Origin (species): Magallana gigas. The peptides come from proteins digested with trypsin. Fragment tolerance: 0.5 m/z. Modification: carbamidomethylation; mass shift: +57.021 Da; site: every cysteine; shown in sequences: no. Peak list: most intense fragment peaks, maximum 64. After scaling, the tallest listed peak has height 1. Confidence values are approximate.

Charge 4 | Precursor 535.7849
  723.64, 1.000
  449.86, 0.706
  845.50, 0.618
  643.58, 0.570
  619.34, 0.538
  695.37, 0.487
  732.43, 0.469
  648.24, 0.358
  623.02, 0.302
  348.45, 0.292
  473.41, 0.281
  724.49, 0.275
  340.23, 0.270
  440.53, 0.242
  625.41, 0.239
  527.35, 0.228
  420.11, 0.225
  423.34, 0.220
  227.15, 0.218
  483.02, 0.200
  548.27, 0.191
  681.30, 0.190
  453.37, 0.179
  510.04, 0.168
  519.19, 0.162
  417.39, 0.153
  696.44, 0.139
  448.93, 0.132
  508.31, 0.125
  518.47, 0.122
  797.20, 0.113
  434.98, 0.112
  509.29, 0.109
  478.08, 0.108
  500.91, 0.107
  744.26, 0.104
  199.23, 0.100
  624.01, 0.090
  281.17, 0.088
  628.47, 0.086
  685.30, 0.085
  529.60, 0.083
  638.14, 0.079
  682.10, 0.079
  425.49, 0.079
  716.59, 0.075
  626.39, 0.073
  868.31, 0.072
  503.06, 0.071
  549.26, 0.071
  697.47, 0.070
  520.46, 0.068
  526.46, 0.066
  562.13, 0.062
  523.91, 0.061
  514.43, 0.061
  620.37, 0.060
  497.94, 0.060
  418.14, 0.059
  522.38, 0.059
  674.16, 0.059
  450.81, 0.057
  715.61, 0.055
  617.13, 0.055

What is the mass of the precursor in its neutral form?
The value is 2139.110 Da, the product of (m/z − 1.00728) and 4.

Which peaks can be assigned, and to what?
420.11 [y4]; 548.27 [y5 +Q]; 695.37 [y6 +F]; 348.45 [y6^2]; 623.02 [y12^2]; 453.37 [y13^3 +I]; 643.58 [y18^3]; 681.30 [y19^3 +L]; 448.93 [b8^2]; 625.41 [b12^2]; 417.39 [b12^3]; 674.16 [b13^2 +P]; 449.86 [b13^3]; 723.64 [b14^2 +V]; 797.20 [b15^2 +F]; 549.26 [y5+i]; 696.44 [y6+i]

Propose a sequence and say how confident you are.
1. VLGHFNDIGKAPPVFQDASK, probability 0.99

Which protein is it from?
F-ATPase gamma subunit (A0A8W8LM86), residues 137 to 156 (not unique: other genes encoding it, 3).

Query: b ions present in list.
b8, b12, b13, b14 and b15.

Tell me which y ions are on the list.
y4, y5, y6, y12, y13, y18 and y19.

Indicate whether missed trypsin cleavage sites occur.
Yes, 1; the enzyme did not cut after K10.